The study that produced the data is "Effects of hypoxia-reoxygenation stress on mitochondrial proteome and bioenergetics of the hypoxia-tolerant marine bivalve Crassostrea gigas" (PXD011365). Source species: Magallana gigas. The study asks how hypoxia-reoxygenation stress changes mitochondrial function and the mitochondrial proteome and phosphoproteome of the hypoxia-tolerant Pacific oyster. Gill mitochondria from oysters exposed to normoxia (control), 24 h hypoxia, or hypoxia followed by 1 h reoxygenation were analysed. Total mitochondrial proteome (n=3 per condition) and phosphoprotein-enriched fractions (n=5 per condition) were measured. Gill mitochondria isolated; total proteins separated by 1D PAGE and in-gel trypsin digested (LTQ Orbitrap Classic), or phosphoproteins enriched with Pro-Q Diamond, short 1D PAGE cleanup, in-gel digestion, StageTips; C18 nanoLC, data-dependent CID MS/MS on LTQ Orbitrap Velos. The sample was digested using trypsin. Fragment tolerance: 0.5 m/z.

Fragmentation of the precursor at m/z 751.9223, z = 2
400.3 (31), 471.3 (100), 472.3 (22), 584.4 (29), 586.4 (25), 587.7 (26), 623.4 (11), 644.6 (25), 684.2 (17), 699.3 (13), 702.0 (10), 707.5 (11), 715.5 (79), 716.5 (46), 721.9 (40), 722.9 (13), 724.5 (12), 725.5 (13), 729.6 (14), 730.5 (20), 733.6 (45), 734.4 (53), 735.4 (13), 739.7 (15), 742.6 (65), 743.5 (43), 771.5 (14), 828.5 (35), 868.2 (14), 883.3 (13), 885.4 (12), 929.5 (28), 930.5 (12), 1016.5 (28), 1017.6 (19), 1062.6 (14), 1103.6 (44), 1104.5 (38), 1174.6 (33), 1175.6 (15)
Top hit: TNIASSTIMIPAKR
Match confidence: confident
Modified residues: none
Precursor error: +0.9 ppm
Bonds covered: 9 of 13
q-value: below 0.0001
Measured neutral mass: 1501.830 Da
Stretches of unproven order: T1-N2, P11-R14
Ions assigned: [(400.3, "b4"), (471.3, "y4"), (472.3, "y4 M+1"), (584.4, "y5"), (644.6, "y12(2+)"), (715.5, "y6"), (716.5, "y6 M+1"), (742.6, "p-18(2+)"), (771.5, "b8-17"), (828.5, "y7"), (929.5, "y8"), (930.5, "y8 M+1"), (1016.5, "y9"), (1017.6, "y9 M+1"), (1103.6, "y10"), (1104.5, "y10 M+1"), (1174.6, "y11"), (1175.6, "y11 M+1")]